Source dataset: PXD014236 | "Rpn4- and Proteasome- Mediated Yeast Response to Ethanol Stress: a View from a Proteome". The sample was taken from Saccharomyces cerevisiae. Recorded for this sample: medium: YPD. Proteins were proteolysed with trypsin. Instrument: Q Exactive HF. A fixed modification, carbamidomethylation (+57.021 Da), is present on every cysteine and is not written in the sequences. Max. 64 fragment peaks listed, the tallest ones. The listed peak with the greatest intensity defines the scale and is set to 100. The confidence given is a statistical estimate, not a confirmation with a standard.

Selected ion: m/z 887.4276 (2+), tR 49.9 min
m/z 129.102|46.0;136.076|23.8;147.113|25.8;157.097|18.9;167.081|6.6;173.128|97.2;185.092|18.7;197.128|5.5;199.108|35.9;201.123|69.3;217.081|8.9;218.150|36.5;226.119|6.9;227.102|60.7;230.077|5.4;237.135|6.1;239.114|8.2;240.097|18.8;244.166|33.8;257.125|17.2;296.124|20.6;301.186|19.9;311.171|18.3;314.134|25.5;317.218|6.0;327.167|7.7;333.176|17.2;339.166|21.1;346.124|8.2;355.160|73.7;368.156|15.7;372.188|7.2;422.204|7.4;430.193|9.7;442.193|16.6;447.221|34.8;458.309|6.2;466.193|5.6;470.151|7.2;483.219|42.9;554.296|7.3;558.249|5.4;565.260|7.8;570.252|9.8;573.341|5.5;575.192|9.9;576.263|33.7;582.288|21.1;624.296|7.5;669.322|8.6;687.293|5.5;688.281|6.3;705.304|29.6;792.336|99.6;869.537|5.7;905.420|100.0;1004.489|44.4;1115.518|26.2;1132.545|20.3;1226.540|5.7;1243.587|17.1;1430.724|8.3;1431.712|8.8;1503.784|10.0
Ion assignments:
147.11 y1 +K
218.15 y2 +A
333.18 y3 +D
447.22 y4 +N
576.26 y5 +E
705.30 y6 +E
792.34 y7 +S
905.42 y8 +I
1004.49 y9 +V
1132.55 y10 +Q
201.12 b2 +SI
129.10 y1-H2O
430.19 y4-NH3
558.25 y5-H2O
687.29 y6-H2O
688.28 y6-NH3
1115.52 y10-NH3
1243.59 y11-NH3
624.30 b6-H2O
173.13 a2
157.10 int(SP-CO)
167.08 int(SP-H2O)
185.09 int(SP)
199.11 int(PE-CO)
217.08 int(SE)
227.10 int(PE)
230.08 int(ND)
257.13 int(QQ)
296.12 int(SPE-H2O)
314.13 int(SPE)
346.12 int(SEE)
355.16 int(PEQ)
442.19 int(SPEQ)
483.22 int(PEQQ)
582.29 int(PEQQV)
Call: SISPEQQVISEENDAK
Conf.: secure
Elemental formula: C73H120N20O31; Mass error: -1.2 ppm; Share of listed intensity explained: 78%; Cleavages seen: 11 of 15; From protein: Glycolipid 2-alpha-mannosyltransferase (KRE2, P27809); Order not fixed by the main ion series: S1-I2, S3-Q6